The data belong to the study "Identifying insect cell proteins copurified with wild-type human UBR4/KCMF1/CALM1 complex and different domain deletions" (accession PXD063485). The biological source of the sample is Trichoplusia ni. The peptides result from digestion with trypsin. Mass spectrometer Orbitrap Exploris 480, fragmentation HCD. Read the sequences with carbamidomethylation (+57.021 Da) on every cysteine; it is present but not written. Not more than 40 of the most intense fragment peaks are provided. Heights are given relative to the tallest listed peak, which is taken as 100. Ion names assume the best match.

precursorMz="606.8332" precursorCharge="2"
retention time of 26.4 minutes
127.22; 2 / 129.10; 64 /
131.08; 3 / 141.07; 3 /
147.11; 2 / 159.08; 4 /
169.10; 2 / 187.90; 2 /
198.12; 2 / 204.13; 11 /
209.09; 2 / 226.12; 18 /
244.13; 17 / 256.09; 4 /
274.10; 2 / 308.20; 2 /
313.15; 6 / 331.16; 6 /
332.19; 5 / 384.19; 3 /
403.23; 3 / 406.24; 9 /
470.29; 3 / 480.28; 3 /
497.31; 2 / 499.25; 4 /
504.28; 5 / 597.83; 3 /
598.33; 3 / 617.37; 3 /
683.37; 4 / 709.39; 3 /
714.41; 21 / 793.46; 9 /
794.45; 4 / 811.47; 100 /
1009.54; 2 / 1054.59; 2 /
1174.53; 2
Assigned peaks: 129.10 [y1-H2O] | 131.08 [a2] | 141.07 [b2-H2O] | 147.11 [y1] | 159.08 [b2] | 204.13 [y2] | 244.13 [internal-DK] | 256.09 [b3-H2O] | 274.10 [b3] | 308.20 [internal-PPL] | 313.15 [internal-SDK-H2O] | 331.16 [internal-SDK] | 332.19 [y3] | 384.19 [b4-H2O] | 403.23 [y4] | 406.24 [y8++] | 470.29 [y9++] | 480.28 [internal-PPLTA] | 499.25 [b5] | 504.28 [y5] | 597.83 [p-H2O++] | 598.33 [p-NH3++] | 617.37 [y6] | 709.39 [b7] | 714.41 [y7] | 793.46 [y8-H2O] | 794.45 [y8-NH3] | 811.47 [y8] | 1009.54 [b10] | 1054.59 [y10]
Possible identities:
1. ASDKPPLTAQGK	99%
Chemical formula: C52H89N15O18; Calculated mass: 1211.6510 Da; Precursor mass error: +0.7 ppm; Share of listed intensity explained: 89%; Backbone bonds with an ion: 10 of 11; Protein match: Bifunctional UDP-N-acetylglucosamine transferase and deubiquitinase ALG13 (LOC113500182, A0A7E5W7U2); Location: 689-700; Protein's organism: Trichoplusia ni; Measured neutral mass: 1211.652 Da; Termini: one end was not made by the enzyme; Order not fixed by the main ion series: A1-S2